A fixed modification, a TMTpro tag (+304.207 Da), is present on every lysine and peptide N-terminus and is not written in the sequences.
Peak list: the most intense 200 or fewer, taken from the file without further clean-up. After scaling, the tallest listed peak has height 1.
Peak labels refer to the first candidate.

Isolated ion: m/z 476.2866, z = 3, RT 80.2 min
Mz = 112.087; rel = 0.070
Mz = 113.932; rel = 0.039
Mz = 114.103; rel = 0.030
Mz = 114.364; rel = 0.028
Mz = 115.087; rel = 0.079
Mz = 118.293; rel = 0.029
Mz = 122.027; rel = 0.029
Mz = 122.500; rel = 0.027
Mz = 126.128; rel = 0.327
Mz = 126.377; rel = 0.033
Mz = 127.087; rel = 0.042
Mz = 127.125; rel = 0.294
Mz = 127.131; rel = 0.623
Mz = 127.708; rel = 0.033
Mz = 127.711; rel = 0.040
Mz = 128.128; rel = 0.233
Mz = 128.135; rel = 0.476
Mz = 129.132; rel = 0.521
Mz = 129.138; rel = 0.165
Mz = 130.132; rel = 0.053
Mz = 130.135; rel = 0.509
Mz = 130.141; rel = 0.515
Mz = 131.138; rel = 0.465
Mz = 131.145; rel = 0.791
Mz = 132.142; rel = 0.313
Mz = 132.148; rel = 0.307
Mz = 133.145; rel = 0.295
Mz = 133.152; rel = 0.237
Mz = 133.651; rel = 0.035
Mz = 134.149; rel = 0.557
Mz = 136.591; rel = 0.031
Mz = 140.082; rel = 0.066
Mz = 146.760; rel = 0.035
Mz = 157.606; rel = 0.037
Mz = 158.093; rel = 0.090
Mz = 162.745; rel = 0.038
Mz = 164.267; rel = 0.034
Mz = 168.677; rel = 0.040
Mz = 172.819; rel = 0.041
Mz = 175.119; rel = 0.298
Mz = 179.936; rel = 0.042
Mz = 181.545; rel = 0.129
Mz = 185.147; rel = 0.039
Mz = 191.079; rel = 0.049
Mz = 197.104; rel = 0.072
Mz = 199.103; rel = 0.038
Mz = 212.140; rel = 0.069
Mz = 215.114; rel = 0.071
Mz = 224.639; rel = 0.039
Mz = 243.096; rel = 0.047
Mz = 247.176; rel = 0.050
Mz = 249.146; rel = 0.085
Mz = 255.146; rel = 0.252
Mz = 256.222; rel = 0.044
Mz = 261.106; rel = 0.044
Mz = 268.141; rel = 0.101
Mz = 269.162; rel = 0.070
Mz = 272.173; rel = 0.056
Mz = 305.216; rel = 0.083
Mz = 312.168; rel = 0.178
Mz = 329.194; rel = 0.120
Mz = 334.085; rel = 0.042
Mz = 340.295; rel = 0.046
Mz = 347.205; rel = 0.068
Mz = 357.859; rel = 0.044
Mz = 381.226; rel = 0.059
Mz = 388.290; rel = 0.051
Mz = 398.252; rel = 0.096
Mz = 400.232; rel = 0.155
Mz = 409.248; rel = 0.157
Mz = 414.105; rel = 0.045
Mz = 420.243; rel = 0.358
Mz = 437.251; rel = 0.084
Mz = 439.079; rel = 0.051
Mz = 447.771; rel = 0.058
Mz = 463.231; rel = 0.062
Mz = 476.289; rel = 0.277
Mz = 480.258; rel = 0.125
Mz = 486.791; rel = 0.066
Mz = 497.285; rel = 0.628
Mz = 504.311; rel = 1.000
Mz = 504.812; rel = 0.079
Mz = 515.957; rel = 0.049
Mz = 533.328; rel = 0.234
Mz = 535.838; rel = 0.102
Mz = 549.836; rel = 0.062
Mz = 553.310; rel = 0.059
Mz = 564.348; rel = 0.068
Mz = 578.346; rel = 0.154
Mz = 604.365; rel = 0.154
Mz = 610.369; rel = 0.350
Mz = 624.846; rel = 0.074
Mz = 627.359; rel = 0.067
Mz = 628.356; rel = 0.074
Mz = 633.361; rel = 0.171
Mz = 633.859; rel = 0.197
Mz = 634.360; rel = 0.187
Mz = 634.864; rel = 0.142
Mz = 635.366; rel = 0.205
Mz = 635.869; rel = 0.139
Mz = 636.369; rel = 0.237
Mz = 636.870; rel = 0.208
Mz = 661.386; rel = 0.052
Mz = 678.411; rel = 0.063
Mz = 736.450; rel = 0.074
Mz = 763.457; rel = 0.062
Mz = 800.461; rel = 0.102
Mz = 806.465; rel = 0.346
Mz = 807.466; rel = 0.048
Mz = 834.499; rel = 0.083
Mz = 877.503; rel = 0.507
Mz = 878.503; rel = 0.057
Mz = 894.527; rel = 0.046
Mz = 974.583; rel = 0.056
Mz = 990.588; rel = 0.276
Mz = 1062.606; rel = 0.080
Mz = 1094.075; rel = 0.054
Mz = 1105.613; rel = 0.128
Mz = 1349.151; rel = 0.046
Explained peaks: y1 +R = 175.119, y2 +P = 272.173, y2^2 = 136.591, y3 +G = 329.194, y4 +A = 400.232, y5 +P = 497.285, y5^2 = 249.146, y6 +L = 610.369, y9 +AGR = 894.527, y9^2 = 447.771, y10^2 +L = 504.311, b1 +D = 420.243, b2 +L = 533.328, b3 +A = 604.365, b4 +G = 661.386, b5^2 +R = 409.248, b8^2 +LPA = 549.836, b9^2 +G = 578.346, y1-NH3 = 158.093, y2-NH3 = 255.146, y3-NH3 = 312.168, y5-NH3 = 480.258, y8-NH3 = 806.465, y9-NH3 = 877.503, y10-NH3 = 990.588, b5-NH3 = 800.461, p^3 = 476.289, internal-LAGR = 398.252, imm. R-NH3 = 112.087, intact tag = 305.216, reporter = 126.128, reporter = 127.125, reporter = 127.131, reporter = 128.128, reporter = 128.135, reporter = 129.132, reporter = 129.138, reporter = 130.132, reporter = 130.135, reporter = 130.141, reporter = 131.138, reporter = 131.145, reporter = 132.142, reporter = 132.148, reporter = 133.145, reporter = 133.152, reporter = 134.149, y10^2+i = 504.812, y8-NH3+i = 807.466, y9-NH3+i = 878.503
Top hit: DLAGRLPAGPR
Conf.: 0.99
Close rivals: none in contention
Modifications: only the fixed ones | Formula: C56[13C]7H108N18[15N]2O17 | Calculated mass: 1425.8377 Da | Precursor mass error: +0.2 ppm | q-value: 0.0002 | Taxon: Mus musculus | Measured neutral mass: 1425.838 Da

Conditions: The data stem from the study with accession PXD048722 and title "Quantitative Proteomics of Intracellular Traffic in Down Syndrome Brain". Sample: Mus musculus. The study asks whether chronic fluoxetine treatment in young adulthood changes the synaptic proteome of the cerebral cortex in the Ts65Dn Down syndrome mouse model compared with euploid littermates. Male trisomic and euploid mice received fluoxetine or water from 28 to 88 days of age (4 per group), and synaptic fractions were compared by multiplexed quantitative proteomics. Sample conditions: strain: Ts65Dn x B6C3F1 offspring; material: cerebral cortex synaptic fraction; extract: Triton-insoluble synaptic fraction. Digestion protease: trypsin. Measured on Orbitrap Fusion.